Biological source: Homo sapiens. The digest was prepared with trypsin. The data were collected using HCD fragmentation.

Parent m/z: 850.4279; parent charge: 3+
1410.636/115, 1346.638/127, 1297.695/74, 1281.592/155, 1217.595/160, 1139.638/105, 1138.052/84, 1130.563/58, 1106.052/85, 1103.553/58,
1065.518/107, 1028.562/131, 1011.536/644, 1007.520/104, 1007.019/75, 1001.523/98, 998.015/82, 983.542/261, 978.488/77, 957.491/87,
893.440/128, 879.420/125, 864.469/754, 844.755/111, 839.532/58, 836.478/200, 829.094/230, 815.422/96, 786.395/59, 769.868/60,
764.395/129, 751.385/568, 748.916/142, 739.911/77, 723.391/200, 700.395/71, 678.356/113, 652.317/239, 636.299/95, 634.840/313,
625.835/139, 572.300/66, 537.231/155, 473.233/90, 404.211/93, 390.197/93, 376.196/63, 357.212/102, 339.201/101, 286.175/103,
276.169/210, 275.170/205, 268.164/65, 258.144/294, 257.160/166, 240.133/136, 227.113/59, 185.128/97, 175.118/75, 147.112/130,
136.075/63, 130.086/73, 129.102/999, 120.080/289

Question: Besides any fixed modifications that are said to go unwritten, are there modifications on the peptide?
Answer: The answer is yes: oxidation on M19.

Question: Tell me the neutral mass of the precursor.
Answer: Neutral mass: 2548.262 Da; formula: (m/z − 1.00728) × 3.

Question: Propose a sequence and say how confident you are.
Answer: {"SRGFGFVLFKESESVDKVM(+15.99)DQK": "very strong"}

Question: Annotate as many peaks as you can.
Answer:
mz,ion
129.102,y1-H2O
864.469,b8
1011.536,b9
751.385,b7
634.840,b11²⁺
258.144,y2-NH3
120.080,Imm-F
983.542,a9
652.317,b6
829.094,precursor-CH4SO³⁺
276.169,int. FK
275.170,y2
836.478,a8
723.391,a7
257.160,y2-H2O
1217.595,y11-CH4SO
537.231,y4
1281.592,y11
625.835,b11-H2O²⁺
147.112,y1
764.395,y6
893.440,b16²⁺
1346.638,y12-CH4SO
879.420,y7
1410.636,y12
678.356,b12²⁺
844.755,precursor-NH3³⁺
1065.518,y9
1139.638,b10
1007.520,b18²⁺ M+1
1001.523,y9-CH4SO
815.422,y7-CH4SO
636.299,y5
390.197,y3
473.233,y4-CH4SO
957.491,b17²⁺
1138.052,b20²⁺
998.015,b18-H2O²⁺
978.488,y8
1007.019,b18²⁺
130.086,y1-NH3
700.395,y6-CH4SO
572.300,y5-CH4SO
376.196,b7²⁺
769.868,y13²⁺
786.395,b14²⁺
227.113,b2-NH3
1130.563,y10-CH4SO

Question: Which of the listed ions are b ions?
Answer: b6, b7, b8, b9, b10, b11, b12, b14, b16, b17, b18 and b20.

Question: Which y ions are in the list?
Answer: y1, y2, y3, y4, y5, y6, y7, y8, y9, y11, y12 and y13.

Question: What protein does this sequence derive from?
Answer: Heterogeneous nuclear ribonucleoprotein D0 (HNRNPD, Q14103), residues 137 to 158.